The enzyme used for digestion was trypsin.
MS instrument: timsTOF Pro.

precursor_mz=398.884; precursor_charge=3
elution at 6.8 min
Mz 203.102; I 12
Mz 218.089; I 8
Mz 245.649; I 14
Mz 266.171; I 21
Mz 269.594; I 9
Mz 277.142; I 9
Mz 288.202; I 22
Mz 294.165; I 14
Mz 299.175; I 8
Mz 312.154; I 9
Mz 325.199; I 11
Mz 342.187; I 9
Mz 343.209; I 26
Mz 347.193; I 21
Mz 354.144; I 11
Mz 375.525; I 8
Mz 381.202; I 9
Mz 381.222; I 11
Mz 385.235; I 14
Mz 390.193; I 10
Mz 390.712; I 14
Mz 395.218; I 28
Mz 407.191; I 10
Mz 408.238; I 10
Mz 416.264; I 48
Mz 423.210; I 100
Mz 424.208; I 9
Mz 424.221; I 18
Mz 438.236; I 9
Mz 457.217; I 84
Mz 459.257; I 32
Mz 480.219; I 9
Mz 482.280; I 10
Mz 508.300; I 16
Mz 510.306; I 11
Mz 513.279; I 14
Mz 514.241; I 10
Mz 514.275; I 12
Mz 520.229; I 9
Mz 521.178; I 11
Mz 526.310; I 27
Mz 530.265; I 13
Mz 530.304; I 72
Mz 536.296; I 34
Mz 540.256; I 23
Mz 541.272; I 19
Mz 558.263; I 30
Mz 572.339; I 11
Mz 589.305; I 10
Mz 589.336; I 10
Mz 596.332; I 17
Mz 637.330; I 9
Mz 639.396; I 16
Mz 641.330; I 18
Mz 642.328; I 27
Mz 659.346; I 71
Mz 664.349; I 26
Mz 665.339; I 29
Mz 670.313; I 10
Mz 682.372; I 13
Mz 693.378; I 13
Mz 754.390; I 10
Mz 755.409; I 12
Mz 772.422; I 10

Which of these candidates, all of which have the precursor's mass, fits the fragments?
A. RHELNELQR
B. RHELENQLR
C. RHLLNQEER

Candidate B.

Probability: 0.99
Annotated peaks:
288.202,y2
416.264,y3
530.304,y4
659.346,y5
772.422,y6
294.165,b2
423.210,b3
536.296,b4
665.339,b5
390.193,b6++
513.279,y4-NH3
641.330,y5-H2O
642.328,y5-NH3
755.409,y6-NH3
277.142,b2-NH3
203.102,b3-H2O++
266.171,a2
395.218,a3
508.300,a4